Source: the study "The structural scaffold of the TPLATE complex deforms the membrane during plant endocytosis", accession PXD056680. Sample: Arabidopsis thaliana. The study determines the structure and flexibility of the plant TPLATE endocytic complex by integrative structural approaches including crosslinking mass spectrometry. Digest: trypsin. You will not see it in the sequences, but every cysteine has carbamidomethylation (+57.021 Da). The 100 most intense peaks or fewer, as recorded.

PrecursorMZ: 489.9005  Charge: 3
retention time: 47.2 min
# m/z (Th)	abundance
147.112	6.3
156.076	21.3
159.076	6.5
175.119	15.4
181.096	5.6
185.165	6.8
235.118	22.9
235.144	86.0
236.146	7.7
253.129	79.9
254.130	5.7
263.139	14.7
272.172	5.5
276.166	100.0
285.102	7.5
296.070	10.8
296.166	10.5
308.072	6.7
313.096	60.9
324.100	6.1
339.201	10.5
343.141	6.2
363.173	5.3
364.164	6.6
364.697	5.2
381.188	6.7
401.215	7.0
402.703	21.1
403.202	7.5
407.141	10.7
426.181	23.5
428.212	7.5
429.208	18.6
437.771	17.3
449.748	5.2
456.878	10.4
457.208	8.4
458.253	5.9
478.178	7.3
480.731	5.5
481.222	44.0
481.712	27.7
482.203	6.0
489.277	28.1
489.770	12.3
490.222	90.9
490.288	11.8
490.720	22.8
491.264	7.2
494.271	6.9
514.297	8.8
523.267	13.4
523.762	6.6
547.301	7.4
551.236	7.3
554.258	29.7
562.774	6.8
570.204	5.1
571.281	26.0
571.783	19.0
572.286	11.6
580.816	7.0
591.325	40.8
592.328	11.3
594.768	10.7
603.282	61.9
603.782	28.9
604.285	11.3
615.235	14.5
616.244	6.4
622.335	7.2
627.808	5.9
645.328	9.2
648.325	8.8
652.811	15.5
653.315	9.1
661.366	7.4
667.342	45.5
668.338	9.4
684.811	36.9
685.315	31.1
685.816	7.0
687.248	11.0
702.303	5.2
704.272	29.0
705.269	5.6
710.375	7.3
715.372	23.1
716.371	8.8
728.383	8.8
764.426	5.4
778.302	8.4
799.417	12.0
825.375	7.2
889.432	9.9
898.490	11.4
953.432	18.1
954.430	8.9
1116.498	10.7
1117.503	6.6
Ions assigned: y1+ (156.076), y2+ (253.129), y3+ (381.188), y4+ (494.271), y5+ (591.325), y5++ (296.166), y6+ (728.383), y6++ (364.697), y7+ (799.417), y8+ (898.490), y8++ (449.748), y9++ (523.267), y10++ (603.282), y11++ (684.811), y11+++ (456.878), b2+ (263.139), b4+ (570.204), y2-H2O+ (235.118), y3-NH3+ (364.164), y9-CH4SO++ (491.264), y10-CH4SO++ (571.281), y10-NH3++ (594.768), y11-CH4SO++ (652.811), a2+ (235.144), internal-PLQ (339.201), internal-CM[Oxidation]V (407.141), internal-CM[Oxidation]VA (478.178), a2+ isotope (236.146), y2+ isotope (254.130), y11+++ isotope (457.208), y10-CH4SO++ isotope (571.783), y10-CH4SO++ 2nd isotope (572.286), y5+ isotope (592.328), y10++ isotope (603.782), y10++ 2nd isotope (604.285), y11-CH4SO++ isotope (653.315), y11++ isotope (685.315), y11++ 2nd isotope (685.816)
Hits:
#1 VYCM[Oxidation]VAHPLQPH, probability 0.99
Modified residues: oxidation on M4; Molecular formula: C65H98N18O17S2; Monoisotopic mass: 1466.6799 Da; Intensity explained: 42%; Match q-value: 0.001; Stretches of unproven order: none